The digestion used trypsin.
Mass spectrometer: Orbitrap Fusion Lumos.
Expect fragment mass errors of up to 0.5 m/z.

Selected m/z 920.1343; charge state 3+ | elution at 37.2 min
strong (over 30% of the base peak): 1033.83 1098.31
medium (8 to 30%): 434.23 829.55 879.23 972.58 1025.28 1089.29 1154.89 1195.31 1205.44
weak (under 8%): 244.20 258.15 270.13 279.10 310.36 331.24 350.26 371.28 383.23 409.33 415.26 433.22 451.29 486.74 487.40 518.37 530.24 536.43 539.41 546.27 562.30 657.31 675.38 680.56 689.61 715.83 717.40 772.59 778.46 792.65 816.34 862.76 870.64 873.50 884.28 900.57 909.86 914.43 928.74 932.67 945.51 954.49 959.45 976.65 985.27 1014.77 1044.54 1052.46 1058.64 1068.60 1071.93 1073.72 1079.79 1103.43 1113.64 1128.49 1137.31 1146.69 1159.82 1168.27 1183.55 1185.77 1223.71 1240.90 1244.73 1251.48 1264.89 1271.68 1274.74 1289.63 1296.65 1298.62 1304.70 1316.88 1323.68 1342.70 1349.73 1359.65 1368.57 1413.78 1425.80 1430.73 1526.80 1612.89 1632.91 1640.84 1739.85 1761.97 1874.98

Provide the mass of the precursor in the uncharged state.
The m/z less the proton mass (1.00728), all multiplied by 3, is 2757.381 Da.

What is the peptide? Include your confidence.
* YDATIEPLVVNLAASNDVRPADMQR (very high, 99%)

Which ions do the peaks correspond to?
- 279.10: b2
- 350.26: b3
- 433.22: b4-H2O
- 434.23: y3
- 451.29: b4
- 486.74: y8^2+
- 546.27: b5-H2O
- 680.56: y12^2+
- 715.83: y13^2+
- 717.40: y6
- 829.55: y15^2+
- 879.23: y16^2+
- 914.43: prec-H2O^3+
- 928.74: y17^2+
- 954.49: y8-H2O
- 972.58: y8
- 985.27: y18^2+
- 1033.83: y19^2+
- 1073.72: a10
- 1089.29: y20-H2O^2+
- 1098.31: y20^2+
- 1154.89: y21^2+
- 1205.44: y22^2+
- 1240.90: y23^2+
- 1271.68: y11-NH3
- 1298.62: y24^2+
- 1342.70: y12-NH3
- 1413.78: y13-NH3
- 1640.84: y15-NH3